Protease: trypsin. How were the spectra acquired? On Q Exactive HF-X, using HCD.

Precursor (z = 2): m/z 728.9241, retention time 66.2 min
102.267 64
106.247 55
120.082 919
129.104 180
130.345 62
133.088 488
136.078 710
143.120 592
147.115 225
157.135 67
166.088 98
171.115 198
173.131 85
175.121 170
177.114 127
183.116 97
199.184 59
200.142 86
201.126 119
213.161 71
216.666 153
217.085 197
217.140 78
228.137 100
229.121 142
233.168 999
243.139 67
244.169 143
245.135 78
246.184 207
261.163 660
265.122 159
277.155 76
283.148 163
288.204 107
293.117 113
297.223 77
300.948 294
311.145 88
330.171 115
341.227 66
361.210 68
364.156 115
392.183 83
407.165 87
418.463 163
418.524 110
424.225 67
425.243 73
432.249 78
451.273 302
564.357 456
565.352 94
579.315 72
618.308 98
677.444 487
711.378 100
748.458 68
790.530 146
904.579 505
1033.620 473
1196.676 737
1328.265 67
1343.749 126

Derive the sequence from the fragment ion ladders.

The neutral mass calculated from the precursor m/z 728.9241 and charge 2+ is 1455.834 Da.

y series from the C-terminal end, starting value H2O + H+ (19.018):
y1 175.121: +156.103 = R
y2 288.204: +113.083 = L/I
y3 451.273: +163.069 = Y
y4 564.357: +113.084 = L/I
y5 677.444: +113.087 = L/I
y6 790.530: +113.086 = L/I
y7 904.579: +114.049 = N
y8 1033.620: +129.041 = E
y9 1196.676: +163.056 = Y
y10 1343.749: +147.073 = F
Last y ion to whole peptide (MH+): 113.09 = L/I

For the b series, read from the N-terminus and start from a proton (1.007):
b2 261.163: +260.156 = a gap that may be F + L/I (this step gives no order)
b3 424.225: +163.062 = Y

This spectrum was matched to IFYENLLLYLR, which has a computed mass of 1455.813 Da. These steps cannot tell L from I.

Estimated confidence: high
Ion assignments:
- a2, 233.168
- Imm-F, 120.082
- y9, 1196.676
- Imm-Y, 136.078
- b2, 261.163
- y7, 904.579
- y5, 677.444
- y8, 1033.620
- y4, 564.357
- y3, 451.273
- y1, 175.121
- int FY-CO, 283.148
- int YE-CO, 265.122
- y6, 790.530
- y10, 1343.749
- int YE, 293.117
- y2, 288.204
- int NL, 228.137
- int FY, 311.145
- int NL-CO, 200.142
- int LY, 277.155
- b3, 424.225